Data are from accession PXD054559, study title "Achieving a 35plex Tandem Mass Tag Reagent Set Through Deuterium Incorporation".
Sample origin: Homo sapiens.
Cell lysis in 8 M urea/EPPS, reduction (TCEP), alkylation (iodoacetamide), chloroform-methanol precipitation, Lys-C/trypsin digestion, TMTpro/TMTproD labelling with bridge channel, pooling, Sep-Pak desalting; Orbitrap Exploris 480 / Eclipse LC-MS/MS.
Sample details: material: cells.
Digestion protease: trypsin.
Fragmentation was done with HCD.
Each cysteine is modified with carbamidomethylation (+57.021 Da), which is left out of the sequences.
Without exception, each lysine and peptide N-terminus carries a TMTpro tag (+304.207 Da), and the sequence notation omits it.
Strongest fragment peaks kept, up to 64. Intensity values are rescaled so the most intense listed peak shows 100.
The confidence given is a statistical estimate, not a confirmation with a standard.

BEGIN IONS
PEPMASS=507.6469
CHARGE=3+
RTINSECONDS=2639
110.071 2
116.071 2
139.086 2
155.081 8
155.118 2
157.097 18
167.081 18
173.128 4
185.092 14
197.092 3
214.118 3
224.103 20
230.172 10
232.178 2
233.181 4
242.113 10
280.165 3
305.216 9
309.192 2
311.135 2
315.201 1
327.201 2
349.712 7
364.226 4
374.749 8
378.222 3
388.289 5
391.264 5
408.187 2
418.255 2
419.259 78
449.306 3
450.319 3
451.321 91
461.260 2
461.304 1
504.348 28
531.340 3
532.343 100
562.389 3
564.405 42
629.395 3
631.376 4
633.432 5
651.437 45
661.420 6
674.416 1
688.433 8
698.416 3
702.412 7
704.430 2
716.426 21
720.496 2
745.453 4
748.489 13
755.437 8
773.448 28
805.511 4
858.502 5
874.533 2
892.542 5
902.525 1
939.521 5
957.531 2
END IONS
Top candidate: NLPSGPSLK (prob. 99%)
PTMs: only the fixed ones; Elemental formula: C56[13C]14H119N13[15N]4O19; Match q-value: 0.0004; Protein match: DNA-directed RNA polymerase I subunit RPA2 (POLR1B, Q9H9Y6); Protein positions: 9-17
Fragment assignments:
451.321,y1
564.405,y2
651.437,y3
748.489,y4
374.749,y4^2
805.511,y5
892.542,y6
419.259,b1
532.343,b2
629.395,b3
716.426,b4
773.448,b5
957.531,b7
633.432,y3-18
874.533,y6-18
698.416,b4-18
755.437,b5-18
939.521,b7-18
391.264,a1
504.348,a2
688.433,a4
745.453,a5
155.081,GP internal
157.097,PS-28 internal
167.081,PS-18 internal
185.092,PS internal
224.103,PSG-18 internal
242.113,PSG internal
305.216,whole tag